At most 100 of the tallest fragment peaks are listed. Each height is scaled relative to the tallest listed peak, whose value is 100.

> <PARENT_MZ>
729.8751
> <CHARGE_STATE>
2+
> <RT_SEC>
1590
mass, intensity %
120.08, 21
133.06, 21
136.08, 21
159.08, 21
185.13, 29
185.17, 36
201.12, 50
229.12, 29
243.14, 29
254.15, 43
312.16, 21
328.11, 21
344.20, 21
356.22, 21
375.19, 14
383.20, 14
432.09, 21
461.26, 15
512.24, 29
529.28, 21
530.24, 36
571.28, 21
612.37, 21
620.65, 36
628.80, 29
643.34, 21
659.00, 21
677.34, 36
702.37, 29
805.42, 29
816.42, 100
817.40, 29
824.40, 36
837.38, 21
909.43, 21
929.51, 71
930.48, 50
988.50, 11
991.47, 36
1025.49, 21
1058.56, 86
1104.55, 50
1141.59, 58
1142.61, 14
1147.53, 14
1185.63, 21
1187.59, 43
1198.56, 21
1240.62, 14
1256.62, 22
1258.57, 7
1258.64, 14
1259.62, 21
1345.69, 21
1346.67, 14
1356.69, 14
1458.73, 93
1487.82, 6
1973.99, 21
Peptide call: LSAEEINDRLDAL (secure, 99%)
Modifications: none; Error: -0.4 ppm; Matched intensity: 39%; Backbone bonds with an ion: 8 of 12; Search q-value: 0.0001; Observed mass: 1457.736 Da; Order not fixed by the main ion series: L1-S2, D8-L10, A12-L13
Fragment matches: 185.13 y2-H2O | 201.12 b2 | 254.15 b3-H2O | 512.24 b5-H2O | 530.24 b5 | 628.80 b11^2 | 643.34 b6 | 702.37 y6 | 816.42 y7 | 929.51 y8 | 1058.56 y9 | 1141.59 b10 | 1187.59 y10 | 1240.62 y11-H2O | 1256.62 b11 | 1258.64 y11

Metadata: Sample conditions: organism: Schwanniomyces etchellsii; strain: CECT 11406; material: yeast cells. Proteins were subjected to digestion with trypsin. These spectra were measured on TripleTOF 6600+.